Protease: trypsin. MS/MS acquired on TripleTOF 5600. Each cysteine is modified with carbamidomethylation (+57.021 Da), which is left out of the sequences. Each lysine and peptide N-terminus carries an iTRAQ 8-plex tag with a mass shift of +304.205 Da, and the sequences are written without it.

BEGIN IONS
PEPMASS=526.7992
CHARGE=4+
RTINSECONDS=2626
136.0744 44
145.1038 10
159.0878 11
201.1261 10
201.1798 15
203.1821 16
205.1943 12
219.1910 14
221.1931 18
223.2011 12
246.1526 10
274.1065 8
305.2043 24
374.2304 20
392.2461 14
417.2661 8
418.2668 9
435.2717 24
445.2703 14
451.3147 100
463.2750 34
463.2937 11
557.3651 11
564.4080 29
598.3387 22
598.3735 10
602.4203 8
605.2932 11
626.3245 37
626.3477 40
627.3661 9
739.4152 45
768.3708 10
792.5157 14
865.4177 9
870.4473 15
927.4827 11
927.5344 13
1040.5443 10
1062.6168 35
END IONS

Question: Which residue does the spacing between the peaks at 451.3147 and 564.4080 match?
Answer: Here the gap is 113.0933, a match for leucine or isoleucine (L/I) with its residue mass of 113.0841.

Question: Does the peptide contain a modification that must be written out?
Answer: No, none to report.

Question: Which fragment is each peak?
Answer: 451.3147 = y1 +K | 564.4080 = y2 +L | 792.5157 = y4 +DL | 392.2461 = b1 +S | 463.2750 = b2 +A | 626.3477 = b3 +Y | 739.4152 = b4 +L | 927.4827 = b6 +MG | 445.2703 = b2-H2O | 598.3387 = a3 | 136.0744 = imm(Y)

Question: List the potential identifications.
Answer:
- SAYLMGLNSADLLK (0.99)

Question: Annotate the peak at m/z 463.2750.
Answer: The peak at m/z 463.2750 belongs to b2, i.e. the first 2 residues (SA), charge 1+.

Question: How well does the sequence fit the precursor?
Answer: From the calculated m/z, 526.8038, an error of -8.7 ppm follows.